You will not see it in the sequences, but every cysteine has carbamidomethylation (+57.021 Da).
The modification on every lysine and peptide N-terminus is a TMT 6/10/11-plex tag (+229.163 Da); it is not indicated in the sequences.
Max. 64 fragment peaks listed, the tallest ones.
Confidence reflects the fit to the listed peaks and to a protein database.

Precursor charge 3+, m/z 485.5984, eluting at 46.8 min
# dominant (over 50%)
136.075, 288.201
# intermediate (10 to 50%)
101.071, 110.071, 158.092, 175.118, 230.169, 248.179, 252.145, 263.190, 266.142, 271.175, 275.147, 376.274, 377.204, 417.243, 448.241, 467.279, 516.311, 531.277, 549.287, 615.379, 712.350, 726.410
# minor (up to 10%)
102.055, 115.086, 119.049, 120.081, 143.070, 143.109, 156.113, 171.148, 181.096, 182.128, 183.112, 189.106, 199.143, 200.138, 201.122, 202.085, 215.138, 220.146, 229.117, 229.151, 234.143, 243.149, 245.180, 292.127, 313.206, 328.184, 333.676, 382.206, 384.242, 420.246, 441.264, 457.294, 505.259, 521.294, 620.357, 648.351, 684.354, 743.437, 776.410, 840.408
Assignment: M(ox)ATYQVVELR - very strong
Calculated mass: 1453.7802 Da; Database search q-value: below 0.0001; Stretches of unproven order: none
Peak annotations:
- imm(Y), 136.08
- y2, 288.20
- y1, 175.12
- tag ion, 230.17
- y4, 516.31
- b3, 549.29
- y5, 615.38
- y3, 417.24
- b1, 377.20
- b3-18, 531.28
- b2, 448.24
- y2-17, 271.18
- imm(Q), 101.07
- b4, 712.35
- y6-17, 726.41
- y1-17, 158.09
- b5-64, 776.41
- y6, 743.44
- internal VE, 229.12
- b2-64, 384.24
- b5, 840.41
- b4-64, 648.35
- internal YQ, 292.13
- internal VV-28, 171.15
- internal VV, 199.14
- imm(E), 102.06
- internal VE-28, 201.12
- a2, 420.25
- a4, 684.35
- internal VVE, 328.18
- a3, 521.29

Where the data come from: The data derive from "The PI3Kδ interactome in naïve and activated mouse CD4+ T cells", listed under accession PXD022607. The origin of the sample is Mus musculus. The sample: material: CD4+ T cell blasts; extract: streptavidin affinity purification; mixed: p110δ-AviTag vs control pull-down, unstimulated vs TCR-stimulated. Digestion: trypsin. Spectra were acquired by HCD fragmentation; the instrument was Q Exactive Plus.